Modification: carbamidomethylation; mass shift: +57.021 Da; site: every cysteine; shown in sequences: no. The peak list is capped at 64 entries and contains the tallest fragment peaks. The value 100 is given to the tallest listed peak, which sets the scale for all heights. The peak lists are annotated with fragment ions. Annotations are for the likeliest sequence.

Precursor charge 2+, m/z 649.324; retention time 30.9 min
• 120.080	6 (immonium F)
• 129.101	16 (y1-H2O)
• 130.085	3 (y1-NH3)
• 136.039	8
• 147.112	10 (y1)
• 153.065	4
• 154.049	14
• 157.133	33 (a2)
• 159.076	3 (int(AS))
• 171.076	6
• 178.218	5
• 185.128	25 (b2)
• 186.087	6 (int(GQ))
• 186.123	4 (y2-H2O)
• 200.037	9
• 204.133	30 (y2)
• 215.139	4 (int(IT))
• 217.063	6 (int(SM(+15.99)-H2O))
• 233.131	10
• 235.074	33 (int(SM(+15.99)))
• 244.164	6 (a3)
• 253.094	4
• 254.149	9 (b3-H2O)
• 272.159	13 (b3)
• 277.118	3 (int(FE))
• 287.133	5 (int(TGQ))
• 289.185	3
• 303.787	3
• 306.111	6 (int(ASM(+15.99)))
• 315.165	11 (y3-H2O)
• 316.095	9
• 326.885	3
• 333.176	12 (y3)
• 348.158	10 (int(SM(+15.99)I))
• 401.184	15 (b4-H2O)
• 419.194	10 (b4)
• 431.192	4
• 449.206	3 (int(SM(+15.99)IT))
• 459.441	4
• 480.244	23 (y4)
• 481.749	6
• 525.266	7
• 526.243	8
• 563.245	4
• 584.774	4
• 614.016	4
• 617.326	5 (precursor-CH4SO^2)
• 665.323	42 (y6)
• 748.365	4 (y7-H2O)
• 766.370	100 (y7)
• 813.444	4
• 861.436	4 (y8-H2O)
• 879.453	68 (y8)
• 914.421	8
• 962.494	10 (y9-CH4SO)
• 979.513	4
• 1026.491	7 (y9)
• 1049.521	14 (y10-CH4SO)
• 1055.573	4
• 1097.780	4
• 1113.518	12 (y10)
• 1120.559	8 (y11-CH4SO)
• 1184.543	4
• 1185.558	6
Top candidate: LASM(+15.99)ITGQFEGK [confident, 99%]
Modifications: oxidation on M4 | Calculated monoisotopic mass: 1296.6384 Da | Matched intensity: 79% | Bond coverage: 9 of 11

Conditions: The sample was prepared from Flavobacterium johnsoniae UW101. Recorded for this sample: strain: UW101; extract: SDS-PAGE gel bands, trypsin digest. Protease used: trypsin. Measurements were performed with Orbitrap Fusion Lumos as the instrument.